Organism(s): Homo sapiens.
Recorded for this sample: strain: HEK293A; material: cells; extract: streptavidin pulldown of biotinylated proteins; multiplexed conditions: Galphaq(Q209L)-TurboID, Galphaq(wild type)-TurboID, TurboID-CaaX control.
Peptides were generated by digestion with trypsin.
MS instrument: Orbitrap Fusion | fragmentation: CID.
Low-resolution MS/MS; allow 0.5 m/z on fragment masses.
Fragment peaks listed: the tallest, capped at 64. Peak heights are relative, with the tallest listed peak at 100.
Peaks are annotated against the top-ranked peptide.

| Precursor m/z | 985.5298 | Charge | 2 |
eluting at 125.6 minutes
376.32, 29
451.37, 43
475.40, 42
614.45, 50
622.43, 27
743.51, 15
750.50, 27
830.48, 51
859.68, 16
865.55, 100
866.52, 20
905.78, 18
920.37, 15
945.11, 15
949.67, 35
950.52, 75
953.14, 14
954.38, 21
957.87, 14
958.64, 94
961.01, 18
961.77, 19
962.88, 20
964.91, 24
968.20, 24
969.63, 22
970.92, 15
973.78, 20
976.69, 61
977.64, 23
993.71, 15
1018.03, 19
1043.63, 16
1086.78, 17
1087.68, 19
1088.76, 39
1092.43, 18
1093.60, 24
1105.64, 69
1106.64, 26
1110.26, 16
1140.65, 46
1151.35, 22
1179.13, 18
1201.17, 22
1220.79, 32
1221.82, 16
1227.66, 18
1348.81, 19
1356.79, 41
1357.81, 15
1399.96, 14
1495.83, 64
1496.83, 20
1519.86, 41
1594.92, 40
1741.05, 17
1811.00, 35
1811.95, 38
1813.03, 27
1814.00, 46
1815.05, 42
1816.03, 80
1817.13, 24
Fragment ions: y1 +K(+304.21) 451.37, y2 +Y 614.45, y3 +E 743.51, y4 +S 830.48, y5 +F 977.64, y6 +Q 1105.64, y7 +D 1220.79, y8 +Q 1348.81, y9 +F 1495.83, y10 +V 1594.92, b1 +(+304.21)-A 376.32, b2 +V 475.40, b3 +F 622.43, b4 +Q 750.50, b5 +D 865.55, b6 +Q 993.71, b7 +F 1140.65, b8 +S 1227.66, b9 +E 1356.79, b10 +Y 1519.86, y6-H2O 1087.68, prec-H2O²⁺ 976.69, b5 isotope 866.52, y6 isotope 1106.64, y7 isotope 1221.82, b9 isotope 1357.81, y9 isotope 1496.83
Interpretation: (+304.21)-AVFQDQFSEYK(+304.21), probability 0.99
PTMs: a TMTpro tag on the N-terminus and a TMTpro tag on K11 | Calculated monoisotopic mass: 1969.0442 Da | Precursor error: +0.4 ppm | Source protein: MARVEL domain-containing protein 2 (MARVELD2, Q8N4S9) | Neutral mass: 1969.045 Da